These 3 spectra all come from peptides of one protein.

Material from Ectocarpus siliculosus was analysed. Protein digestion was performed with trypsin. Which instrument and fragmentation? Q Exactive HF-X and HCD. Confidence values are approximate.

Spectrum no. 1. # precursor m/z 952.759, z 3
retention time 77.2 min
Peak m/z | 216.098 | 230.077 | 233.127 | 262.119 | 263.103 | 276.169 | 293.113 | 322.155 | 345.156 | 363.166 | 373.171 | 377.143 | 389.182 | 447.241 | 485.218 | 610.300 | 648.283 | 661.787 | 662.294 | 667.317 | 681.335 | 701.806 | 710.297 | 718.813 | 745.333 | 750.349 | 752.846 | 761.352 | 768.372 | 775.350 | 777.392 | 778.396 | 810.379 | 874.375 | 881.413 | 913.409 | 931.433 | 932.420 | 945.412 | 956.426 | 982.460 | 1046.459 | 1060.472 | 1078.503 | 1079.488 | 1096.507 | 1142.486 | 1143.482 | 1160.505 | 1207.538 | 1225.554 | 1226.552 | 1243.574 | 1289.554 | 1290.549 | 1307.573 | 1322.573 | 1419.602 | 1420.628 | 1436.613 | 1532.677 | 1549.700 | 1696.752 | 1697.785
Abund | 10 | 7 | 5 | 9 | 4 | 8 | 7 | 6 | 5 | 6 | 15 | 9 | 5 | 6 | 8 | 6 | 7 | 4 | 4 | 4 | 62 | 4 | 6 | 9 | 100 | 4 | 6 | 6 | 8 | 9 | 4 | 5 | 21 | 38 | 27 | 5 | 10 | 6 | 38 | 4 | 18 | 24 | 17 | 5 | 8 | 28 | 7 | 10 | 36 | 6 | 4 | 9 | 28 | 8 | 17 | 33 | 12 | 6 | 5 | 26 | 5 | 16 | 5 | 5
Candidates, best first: {"FKGNYGTYEFDNIFNTAEPYYM[Oxidation]R": "99%"}
Labelled peaks: 322.155 (y_2) | 485.218 (y_3) | 648.283 (y_4) | 745.333 (y_5) | 373.171 (y_5^2) | 874.375 (y_6) | 945.412 (y_7) | 1046.459 (y_8) | 1160.505 (y_9) | 1307.573 (y_10) | 276.169 (b_2) | 447.241 (b_4) | 610.300 (b_5) | 667.317 (b_6) | 768.372 (b_7) | 931.433 (b_8) | 1060.472 (b_9) | 1207.538 (b_10) | 1322.573 (b_11) | 661.787 (b_11^2) | 1436.613 (b_12) | 718.813 (b_12^2) | 1549.700 (b_13) | 775.350 (b_13^2) | 1696.752 (b_14) | 956.426 (b_16^2) | 681.335 (y_5-CH4SO) | 810.379 (y_6-CH4SO) | 881.413 (y_7-CH4SO) | 982.460 (y_8-CH4SO) | 1096.507 (y_9-CH4SO) | 1142.486 (y_9-H2O) | 1143.482 (y_9-NH3) | 1243.574 (y_10-CH4SO) | 1289.554 (y_10-H2O) | 1290.549 (y_10-NH3) | 750.349 (b_7-H2O) | 913.409 (b_8-H2O) | 1419.602 (b_12-NH3) | 710.297 (b_12-NH3^2) | 1532.677 (b_13-NH3) | 216.098 (int(NT)) | 230.077 (int(DN)) | 262.119 (int(FN)) | 263.103 (int(FD)) | 293.113 (int(YE)) | 345.156 (int(FNT-H2O)) | 363.166 (int(FNT)) | 377.143 (int(FDN)) | 662.294 (b_11^2 13C)

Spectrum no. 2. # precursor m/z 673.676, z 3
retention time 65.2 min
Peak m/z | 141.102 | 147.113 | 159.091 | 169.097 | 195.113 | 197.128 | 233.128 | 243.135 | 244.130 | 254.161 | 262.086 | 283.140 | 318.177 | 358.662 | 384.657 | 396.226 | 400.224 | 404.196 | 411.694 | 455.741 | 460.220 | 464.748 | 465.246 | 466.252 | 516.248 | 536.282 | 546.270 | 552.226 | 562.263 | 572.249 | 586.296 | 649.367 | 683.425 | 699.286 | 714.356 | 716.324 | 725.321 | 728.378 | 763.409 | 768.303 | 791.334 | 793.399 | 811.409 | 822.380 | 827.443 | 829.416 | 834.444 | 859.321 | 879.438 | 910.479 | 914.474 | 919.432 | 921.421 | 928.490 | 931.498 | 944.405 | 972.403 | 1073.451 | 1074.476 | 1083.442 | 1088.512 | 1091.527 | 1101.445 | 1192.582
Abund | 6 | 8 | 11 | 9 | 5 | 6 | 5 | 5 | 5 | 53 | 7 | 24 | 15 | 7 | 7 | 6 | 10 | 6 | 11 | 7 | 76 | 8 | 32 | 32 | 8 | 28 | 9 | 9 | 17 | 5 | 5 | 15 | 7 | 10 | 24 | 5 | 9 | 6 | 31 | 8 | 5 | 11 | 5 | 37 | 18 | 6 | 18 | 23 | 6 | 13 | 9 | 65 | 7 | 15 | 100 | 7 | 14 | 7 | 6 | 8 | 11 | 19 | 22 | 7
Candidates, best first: {"VGDKWQLTC[Carbamidomethyl]PANLAFGNK": "99%"}
Labelled peaks: 147.113 (y_1) | 318.177 (y_3) | 465.246 (y_4) | 233.128 (y_4^2) | 536.282 (y_5) | 649.367 (y_6) | 763.409 (y_7) | 834.444 (y_8) | 931.498 (y_9) | 466.252 (y_9^2) | 1091.527 (y_10) | 546.270 (y_10^2) | 1192.582 (y_11) | 400.224 (b_4) | 586.296 (b_5) | 714.356 (b_6) | 827.443 (b_7) | 928.490 (b_8) | 464.748 (b_8^2) | 1088.512 (b_9) | 914.474 (y_9-NH3) | 910.479 (b_8-H2O) | 455.741 (b_8-H2O^2) | 244.130 (a_3) | 141.102 (int(PA-CO)) | 169.097 (int(PA)) | 262.086 (int(TC[Carbamidomethyl])) | 283.140 (int(PAN)) | 396.226 (int(PANL)) | 159.091 (immonium W)

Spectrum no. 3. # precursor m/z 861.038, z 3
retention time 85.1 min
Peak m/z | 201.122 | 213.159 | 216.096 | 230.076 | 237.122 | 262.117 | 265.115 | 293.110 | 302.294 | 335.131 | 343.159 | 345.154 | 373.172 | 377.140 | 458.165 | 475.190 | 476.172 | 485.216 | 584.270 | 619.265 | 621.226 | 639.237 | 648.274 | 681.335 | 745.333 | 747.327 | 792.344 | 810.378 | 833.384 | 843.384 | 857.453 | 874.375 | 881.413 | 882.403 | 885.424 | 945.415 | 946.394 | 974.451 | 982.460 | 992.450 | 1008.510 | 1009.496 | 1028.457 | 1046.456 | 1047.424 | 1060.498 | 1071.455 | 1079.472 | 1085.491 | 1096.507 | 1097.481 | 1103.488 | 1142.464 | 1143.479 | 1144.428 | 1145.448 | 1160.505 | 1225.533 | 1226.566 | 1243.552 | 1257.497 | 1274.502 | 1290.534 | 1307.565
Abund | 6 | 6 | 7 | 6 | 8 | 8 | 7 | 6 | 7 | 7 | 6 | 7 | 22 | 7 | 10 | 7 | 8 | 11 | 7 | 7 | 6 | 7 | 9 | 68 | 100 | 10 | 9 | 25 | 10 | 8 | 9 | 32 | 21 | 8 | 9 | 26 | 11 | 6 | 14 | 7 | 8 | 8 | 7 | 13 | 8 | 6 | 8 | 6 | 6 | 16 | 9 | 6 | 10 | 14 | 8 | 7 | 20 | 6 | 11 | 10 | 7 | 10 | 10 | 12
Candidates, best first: {"GNYGTYEFDNIFNTAEPYYM[Oxidation]R": "99%"}
Labelled peaks: 485.216 (y_3) | 648.274 (y_4) | 745.333 (y_5) | 373.172 (y_5^2) | 874.375 (y_6) | 945.415 (y_7) | 1046.456 (y_8) | 1160.505 (y_9) | 1307.565 (y_10) | 335.131 (b_3) | 1047.424 (b_9) | 681.335 (y_5-CH4SO) | 810.378 (y_6-CH4SO) | 881.413 (y_7-CH4SO) | 982.460 (y_8-CH4SO) | 1028.457 (y_8-H2O) | 1096.507 (y_9-CH4SO) | 1143.479 (y_9-NH3) | 1290.534 (y_10-NH3) | 475.190 (b_5-H2O) | 476.172 (b_5-NH3) | 639.237 (b_6-NH3) | 1144.428 (b_10-NH3) | 1257.497 (b_11-NH3) | 216.096 (int(NT)) | 230.076 (int(DN)) | 237.122 (int(TY-CO)) | 262.117 (int(FN)) | 265.115 (int(TY)) | 293.110 (int(YE)) | 343.159 (int(DNI))

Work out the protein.
peptidylprolyl isomerase (Esi_0187_0002, D7FP62).

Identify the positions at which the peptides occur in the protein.
FKGNYGTYEFDNIFNTAEPYYMR (119-141), GNYGTYEFDNIFNTAEPYYMR (121-141), VGDKWQLTCPANLAFGNK (160-177).

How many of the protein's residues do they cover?
Of the 227 residues in the protein, the peptides cover 41, or 18%.